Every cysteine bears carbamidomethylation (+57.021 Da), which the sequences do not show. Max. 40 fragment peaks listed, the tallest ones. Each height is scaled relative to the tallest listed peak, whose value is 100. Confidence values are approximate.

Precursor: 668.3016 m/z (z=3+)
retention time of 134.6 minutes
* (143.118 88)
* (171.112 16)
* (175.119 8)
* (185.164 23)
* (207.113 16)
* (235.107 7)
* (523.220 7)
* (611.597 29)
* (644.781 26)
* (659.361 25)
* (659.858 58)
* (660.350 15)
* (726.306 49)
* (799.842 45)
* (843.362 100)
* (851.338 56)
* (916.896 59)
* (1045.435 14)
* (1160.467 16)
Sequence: GLFSFYKDGHGECCGIR (0.99)
Formula: C87H127N25O26S2
Matched intensity: 82%
Bond coverage: 9 of 16
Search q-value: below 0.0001
Protein match: Adenosine 5'-phosphosulfate reductase (cysH, Q88KG2)
Position in protein: 104-120
Peak identities: 175.12 y1; 851.34 y7; 1045.44 y9; 523.22 y9++; 1160.47 y10; 644.78 y11++; 726.31 y12++; 799.84 y13++; 843.36 y14++; 916.90 y15++; 611.60 y15+++; 171.11 b2; 143.12 a2; 207.11 int FS-CO; 235.11 int FS

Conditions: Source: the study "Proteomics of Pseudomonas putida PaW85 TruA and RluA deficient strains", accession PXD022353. The sample was sourced from Pseudomonas putida KT2440. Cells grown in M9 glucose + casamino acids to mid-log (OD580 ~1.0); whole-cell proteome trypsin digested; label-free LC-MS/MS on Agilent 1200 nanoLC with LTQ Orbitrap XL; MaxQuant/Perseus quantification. Experimental condition: strain: PaW85 (KT2440 isogenic); material: whole cells; genotype: wild type; medium: M9 glucose + casamino acids; time: mid-log phase. The protease here was trypsin. Acquired on LTQ Orbitrap XL.